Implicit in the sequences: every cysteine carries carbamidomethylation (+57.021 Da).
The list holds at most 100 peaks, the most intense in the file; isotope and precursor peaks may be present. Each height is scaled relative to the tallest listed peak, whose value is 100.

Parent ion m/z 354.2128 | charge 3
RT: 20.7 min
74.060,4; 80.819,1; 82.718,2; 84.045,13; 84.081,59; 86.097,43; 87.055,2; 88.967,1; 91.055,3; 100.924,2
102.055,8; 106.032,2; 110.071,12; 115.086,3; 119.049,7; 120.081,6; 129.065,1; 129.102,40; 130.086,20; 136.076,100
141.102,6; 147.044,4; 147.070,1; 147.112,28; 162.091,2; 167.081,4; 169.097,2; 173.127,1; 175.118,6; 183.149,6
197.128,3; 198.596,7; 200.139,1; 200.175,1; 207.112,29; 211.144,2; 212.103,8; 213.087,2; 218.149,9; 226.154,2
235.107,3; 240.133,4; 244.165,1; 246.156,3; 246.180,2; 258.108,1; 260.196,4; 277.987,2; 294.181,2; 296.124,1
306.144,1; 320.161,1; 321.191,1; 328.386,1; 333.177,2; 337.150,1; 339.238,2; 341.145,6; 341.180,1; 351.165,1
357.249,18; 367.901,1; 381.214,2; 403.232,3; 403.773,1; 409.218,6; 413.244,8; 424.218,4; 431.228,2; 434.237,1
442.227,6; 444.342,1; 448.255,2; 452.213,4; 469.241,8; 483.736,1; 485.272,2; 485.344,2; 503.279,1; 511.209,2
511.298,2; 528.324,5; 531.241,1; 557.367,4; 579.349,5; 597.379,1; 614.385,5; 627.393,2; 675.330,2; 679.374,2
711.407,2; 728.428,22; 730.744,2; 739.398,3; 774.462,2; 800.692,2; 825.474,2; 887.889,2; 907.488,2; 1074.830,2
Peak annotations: 84.081 immonium K-NH3; 129.102 y1-H2O; 147.112 y1; 130.086 y1-NH3; 84.045 immonium Q-NH3; 120.081 immonium F; 528.324 y4; 74.060 y1^2+; 511.298 y4-NH3; 169.097 b2-NH3; 226.154 y2-H2O; 627.393 y5; 774.462 y6; 434.237 b4; 244.165 y2
Proposed peptides:
- KGTFVQRPK, probability 0.90
Mods: none | Calculated monoisotopic mass: 1059.6189 Da | Precursor error: -2.2 ppm | Bonds covered: 5 of 8 | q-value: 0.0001 | Protein: Putative small nuclear ribonucleoprotein U1a,U2b (G4VK63) | Residues: 146-154 | Measured neutral mass: 1059.617 Da | Order not fixed by the main ion series: K1-T3, Q6-R7
Likely interfering peptide: YAPNEKPIK (3+, m/z 353.86): 235.107 b2; 260.196 y2; 357.249 y3; 485.344 y4; 614.385 y5; 728.428 y6

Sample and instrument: The sample originates from Schistosoma mansoni. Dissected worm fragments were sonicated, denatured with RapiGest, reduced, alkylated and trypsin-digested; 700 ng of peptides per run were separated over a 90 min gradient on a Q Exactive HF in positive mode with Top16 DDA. Recorded for this sample: material: esophageal fragment of adult worm; time: adult, 45 days after mouse infection. Digestion protease: trypsin. The instrument was Q Exactive HF.